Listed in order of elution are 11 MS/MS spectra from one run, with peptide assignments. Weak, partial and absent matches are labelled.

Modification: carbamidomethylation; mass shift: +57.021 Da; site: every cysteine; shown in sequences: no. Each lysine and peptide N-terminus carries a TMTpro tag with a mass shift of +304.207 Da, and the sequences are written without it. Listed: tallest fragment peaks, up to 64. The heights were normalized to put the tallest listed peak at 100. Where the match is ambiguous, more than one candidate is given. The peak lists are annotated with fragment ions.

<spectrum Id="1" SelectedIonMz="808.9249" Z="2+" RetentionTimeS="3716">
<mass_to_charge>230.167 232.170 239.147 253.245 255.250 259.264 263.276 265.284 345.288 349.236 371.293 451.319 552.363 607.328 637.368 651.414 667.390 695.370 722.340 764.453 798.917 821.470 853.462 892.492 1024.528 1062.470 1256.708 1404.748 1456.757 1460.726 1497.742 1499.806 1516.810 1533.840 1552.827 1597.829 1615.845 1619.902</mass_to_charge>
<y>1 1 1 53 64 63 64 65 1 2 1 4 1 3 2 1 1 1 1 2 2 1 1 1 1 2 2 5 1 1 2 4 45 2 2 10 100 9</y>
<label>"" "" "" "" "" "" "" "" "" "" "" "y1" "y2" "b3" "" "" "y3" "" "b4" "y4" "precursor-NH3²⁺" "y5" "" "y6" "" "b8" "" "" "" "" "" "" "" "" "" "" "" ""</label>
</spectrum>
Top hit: MGNDAGPDTK picked at isotope +3 (confidence 0.80); or other (confidence 0.20)
Observed mass: 1615.835 Da (M+3 peak)

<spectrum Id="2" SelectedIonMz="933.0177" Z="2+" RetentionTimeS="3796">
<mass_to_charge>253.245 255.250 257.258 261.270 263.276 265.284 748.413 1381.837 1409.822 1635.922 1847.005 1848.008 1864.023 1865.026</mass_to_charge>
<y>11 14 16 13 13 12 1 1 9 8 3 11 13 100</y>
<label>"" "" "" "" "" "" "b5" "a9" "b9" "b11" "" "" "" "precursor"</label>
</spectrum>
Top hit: TEAAATAGKPEPN (confidence 0.85); or other (confidence 0.15)
Precursor error: +1.1 ppm
Explained intensity: 53%
Bond coverage: 3 of 12
Observed mass: 1864.021 Da

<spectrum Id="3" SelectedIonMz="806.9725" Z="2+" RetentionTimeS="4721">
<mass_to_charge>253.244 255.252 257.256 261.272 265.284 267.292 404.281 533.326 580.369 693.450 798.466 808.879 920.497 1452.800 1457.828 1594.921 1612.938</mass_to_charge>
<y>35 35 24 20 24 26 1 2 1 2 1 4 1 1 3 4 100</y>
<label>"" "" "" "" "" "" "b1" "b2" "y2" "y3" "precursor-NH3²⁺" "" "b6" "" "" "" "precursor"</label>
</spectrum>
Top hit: VETGTQLEK (confidence 0.80); or other (confidence 0.20)
Observed mass: 1611.930 Da

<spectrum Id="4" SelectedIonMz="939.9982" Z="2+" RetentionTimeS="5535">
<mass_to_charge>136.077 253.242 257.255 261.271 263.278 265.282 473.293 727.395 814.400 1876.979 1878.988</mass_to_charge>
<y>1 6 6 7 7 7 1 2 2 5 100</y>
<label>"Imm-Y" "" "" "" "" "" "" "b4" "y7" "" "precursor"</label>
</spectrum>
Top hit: TSAYPLQPEDANLR (confidence 0.60); or other (confidence 0.40)
Observed mass: 1877.982 Da

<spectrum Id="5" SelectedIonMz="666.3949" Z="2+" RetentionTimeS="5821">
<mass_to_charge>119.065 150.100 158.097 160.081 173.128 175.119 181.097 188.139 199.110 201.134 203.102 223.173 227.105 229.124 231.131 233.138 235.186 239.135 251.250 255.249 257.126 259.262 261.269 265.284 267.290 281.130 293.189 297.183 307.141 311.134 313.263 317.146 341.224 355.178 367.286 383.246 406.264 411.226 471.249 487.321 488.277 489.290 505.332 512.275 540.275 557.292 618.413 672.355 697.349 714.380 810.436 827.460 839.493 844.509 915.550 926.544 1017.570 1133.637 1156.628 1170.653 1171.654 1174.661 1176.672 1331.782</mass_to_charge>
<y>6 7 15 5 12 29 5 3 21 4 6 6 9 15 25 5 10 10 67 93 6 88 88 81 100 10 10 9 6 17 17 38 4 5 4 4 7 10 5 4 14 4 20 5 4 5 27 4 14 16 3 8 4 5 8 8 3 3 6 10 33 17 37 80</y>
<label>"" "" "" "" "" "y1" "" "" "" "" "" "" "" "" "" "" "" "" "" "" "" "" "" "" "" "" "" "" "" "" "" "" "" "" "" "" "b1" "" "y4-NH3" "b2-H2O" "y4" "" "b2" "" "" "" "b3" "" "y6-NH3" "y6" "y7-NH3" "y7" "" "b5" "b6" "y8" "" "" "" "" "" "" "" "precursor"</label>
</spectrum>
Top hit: TVLPEALER (confidence 0.85); or other (confidence 0.15)
Precursor error: -2.1 ppm
Explained intensity: 21%
Bond coverage: 6 of 8
Observed mass: 1330.775 Da

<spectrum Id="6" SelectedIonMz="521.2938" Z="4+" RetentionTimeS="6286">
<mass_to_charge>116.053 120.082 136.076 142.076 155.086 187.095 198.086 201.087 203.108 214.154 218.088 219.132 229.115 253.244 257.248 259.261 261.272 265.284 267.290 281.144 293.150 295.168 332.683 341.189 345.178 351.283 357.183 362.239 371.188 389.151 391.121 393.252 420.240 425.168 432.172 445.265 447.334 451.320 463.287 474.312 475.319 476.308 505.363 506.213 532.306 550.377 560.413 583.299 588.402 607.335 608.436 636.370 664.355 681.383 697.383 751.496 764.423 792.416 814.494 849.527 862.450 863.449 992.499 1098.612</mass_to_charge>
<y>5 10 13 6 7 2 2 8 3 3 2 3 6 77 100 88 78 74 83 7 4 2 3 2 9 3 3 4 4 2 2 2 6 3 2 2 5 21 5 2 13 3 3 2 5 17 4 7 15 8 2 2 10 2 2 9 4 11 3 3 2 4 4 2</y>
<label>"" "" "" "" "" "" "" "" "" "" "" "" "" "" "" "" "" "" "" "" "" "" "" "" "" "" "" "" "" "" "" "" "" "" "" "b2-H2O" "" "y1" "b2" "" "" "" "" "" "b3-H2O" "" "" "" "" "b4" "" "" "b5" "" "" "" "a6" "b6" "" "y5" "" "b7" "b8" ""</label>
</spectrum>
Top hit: ASSGGQAEQLDALVK (confidence 0.90)
Precursor error: -7.3 ppm
Explained intensity: 10%
Bond coverage: 8 of 14
Observed mass: 2081.146 Da

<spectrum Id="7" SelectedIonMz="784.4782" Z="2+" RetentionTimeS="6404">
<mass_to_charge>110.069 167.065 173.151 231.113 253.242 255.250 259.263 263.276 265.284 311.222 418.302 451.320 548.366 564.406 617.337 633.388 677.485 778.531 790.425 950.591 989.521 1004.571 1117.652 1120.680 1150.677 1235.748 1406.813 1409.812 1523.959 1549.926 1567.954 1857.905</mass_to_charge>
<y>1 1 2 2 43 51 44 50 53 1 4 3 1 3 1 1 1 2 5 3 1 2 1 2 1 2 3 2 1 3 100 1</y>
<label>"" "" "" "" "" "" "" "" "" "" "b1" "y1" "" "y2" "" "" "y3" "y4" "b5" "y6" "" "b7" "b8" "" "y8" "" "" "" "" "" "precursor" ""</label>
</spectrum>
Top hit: LAEGDTILK (confidence 0.90)
Precursor error: -3.8 ppm
Explained intensity: 32%
Bond coverage: 6 of 8
Species: Cricetulus griseus
Observed mass: 1566.942 Da

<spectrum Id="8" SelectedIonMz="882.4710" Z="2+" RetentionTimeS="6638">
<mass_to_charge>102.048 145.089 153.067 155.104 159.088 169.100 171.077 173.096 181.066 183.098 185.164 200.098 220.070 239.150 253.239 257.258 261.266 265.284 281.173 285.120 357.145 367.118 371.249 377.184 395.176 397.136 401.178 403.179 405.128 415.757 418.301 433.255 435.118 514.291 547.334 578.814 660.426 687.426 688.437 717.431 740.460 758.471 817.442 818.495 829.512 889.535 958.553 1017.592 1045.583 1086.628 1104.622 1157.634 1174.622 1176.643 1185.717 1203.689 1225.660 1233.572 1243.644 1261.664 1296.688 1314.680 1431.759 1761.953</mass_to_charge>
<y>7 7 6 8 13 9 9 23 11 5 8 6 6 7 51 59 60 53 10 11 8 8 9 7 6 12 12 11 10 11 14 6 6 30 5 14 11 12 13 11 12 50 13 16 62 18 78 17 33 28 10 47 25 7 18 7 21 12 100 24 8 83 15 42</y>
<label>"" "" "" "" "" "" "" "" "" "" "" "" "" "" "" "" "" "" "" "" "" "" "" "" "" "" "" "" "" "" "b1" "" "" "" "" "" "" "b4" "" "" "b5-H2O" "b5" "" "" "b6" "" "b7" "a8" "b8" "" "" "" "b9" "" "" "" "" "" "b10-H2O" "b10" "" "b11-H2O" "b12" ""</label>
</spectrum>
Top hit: LPATAAESESAVISN (confidence 0.99)
Precursor error: +0.1 ppm
Explained intensity: 39%
Bond coverage: 9 of 14
Observed mass: 1762.927 Da

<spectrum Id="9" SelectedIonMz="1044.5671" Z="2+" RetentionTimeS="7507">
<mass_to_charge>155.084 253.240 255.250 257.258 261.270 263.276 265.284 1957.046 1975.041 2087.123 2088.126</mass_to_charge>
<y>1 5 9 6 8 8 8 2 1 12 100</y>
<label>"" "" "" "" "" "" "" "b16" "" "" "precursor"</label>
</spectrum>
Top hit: QATVGDVNTDRPGLLDL (confidence 0.60); or other (confidence 0.40)
Observed mass: 2087.120 Da

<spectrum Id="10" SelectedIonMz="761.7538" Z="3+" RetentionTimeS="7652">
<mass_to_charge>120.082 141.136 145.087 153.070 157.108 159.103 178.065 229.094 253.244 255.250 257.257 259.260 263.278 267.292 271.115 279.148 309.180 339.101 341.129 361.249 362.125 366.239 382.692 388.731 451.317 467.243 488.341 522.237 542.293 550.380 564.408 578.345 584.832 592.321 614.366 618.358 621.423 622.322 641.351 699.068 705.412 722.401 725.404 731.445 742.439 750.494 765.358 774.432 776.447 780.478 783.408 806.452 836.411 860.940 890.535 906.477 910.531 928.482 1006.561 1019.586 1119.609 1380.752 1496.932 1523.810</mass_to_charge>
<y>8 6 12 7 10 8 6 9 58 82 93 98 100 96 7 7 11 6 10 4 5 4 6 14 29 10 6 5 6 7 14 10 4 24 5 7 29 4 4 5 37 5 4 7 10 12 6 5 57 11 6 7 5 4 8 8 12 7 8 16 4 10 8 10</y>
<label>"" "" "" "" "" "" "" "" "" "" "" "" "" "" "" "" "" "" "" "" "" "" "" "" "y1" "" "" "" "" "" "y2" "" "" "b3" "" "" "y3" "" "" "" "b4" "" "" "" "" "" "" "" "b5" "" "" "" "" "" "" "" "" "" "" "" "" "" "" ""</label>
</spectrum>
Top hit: GTEIAIEDQICQGLK (confidence 0.85); or other (confidence 0.15)
Precursor error: -1.8 ppm
Explained intensity: 17%
Bond coverage: 6 of 14
Species: Cricetulus griseus
Observed mass: 2282.240 Da

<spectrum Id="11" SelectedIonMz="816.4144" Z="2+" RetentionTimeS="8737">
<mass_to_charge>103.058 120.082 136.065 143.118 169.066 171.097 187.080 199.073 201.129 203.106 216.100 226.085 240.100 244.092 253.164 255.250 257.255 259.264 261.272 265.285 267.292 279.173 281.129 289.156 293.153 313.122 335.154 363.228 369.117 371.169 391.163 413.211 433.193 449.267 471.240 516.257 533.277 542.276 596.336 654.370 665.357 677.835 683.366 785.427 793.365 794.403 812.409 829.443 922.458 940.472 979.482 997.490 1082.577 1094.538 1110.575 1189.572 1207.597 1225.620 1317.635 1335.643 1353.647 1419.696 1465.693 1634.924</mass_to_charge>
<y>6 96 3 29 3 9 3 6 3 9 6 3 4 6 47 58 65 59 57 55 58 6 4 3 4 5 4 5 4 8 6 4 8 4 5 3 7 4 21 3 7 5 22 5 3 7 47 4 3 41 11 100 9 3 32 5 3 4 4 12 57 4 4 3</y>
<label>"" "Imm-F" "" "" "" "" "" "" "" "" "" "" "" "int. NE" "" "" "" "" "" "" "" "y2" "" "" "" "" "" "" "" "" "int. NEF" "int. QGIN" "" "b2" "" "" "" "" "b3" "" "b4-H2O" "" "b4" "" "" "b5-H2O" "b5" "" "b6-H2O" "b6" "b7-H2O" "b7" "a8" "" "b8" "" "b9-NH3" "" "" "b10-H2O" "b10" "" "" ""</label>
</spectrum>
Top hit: GSFSEQGINEFL (confidence 0.99)
Precursor error: -1.3 ppm
Explained intensity: 45%
Bond coverage: 8 of 11
Observed mass: 1630.814 Da

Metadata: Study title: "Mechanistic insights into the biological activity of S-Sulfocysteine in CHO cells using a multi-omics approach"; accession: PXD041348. Organism of origin: Cricetulus griseus. Digestion: trypsin. For these measurements the instrument was timsTOF Pro.